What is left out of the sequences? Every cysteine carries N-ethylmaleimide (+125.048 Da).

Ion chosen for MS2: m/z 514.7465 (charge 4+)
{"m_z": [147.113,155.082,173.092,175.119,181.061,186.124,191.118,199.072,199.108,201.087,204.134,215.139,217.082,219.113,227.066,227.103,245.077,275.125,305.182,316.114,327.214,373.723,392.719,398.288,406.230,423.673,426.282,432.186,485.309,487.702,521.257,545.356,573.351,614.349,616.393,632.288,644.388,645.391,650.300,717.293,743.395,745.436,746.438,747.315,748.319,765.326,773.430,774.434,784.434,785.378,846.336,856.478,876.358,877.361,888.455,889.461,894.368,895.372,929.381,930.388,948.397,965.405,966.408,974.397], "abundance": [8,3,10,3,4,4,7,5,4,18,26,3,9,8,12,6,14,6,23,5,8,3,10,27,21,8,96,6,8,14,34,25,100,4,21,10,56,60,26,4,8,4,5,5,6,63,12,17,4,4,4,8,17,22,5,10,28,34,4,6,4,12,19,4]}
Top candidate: HHPSEEEQPELEEPQLK (probable)
Molecular formula: C88H134N24O33 | Theoretical neutral mass: 2054.9545 Da | Error: +1.2 ppm | Matched intensity: 7% | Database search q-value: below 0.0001 | Source protein: DNA replication licensing factor Mcm2 (Mcm2, P49735) | Protein positions: 671-687 | Residues the ladder does not order: P3-E6, P9-E10, P14-L16
Fragment assignments:
y1 147.113
y4 485.309
y5 614.349
y6 743.395
y7 856.478
b2 275.125
b6 717.293
b7 846.336
b7 2+ 423.673
b8 974.397
b8 2+ 487.702
Another precursor seems to contribute: RIGVFAEDEDTTGK, charge 3, m/z 513.26; its peaks: y2 204.134, y3 305.182, b3 327.214, y4 406.230, b4 426.282, y5 521.257, b5 573.351, b6 644.388, y6 650.300, y7 765.326, b7 773.430, b8 888.455, y8 894.368, y9 965.405

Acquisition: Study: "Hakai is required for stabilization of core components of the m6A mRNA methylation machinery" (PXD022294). The sample under study is from Drosophila melanogaster. The proteins had been digested by trypsin. Instrument = Q Exactive Plus; fragmentation = HCD.